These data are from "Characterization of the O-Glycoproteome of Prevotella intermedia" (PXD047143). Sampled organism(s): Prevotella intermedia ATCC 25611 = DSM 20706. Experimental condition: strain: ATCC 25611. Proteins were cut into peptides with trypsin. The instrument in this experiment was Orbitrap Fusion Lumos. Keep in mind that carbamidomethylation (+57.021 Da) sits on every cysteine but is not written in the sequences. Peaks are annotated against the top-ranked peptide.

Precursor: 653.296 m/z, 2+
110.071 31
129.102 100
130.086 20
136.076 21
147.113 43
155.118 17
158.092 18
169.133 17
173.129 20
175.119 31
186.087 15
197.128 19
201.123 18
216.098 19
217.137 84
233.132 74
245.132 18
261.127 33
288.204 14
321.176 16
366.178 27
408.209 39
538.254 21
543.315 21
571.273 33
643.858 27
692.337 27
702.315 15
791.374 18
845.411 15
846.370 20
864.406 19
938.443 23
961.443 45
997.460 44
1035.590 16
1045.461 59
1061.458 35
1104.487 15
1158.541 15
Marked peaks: 129.102 [y1-H2O]; 233.132 [a2]; 1045.461 [y9]; 147.113 [y1]; 408.209 [y4]; 261.127 [b2]; 571.273 [y5]; 136.076 [Y immonium]; 130.086 [y1-NH3]; 197.128 [b2-CH4SO]; 321.176 [y3]; 702.315 [y6]; 1158.541 [y10]
Sequence: M(ox)LSQQMYSSSK
Estimated confidence: 0.80
Other possibilities: MLSQQM(ox)YSSSK - 0.20
Observed mass: 1304.577 Da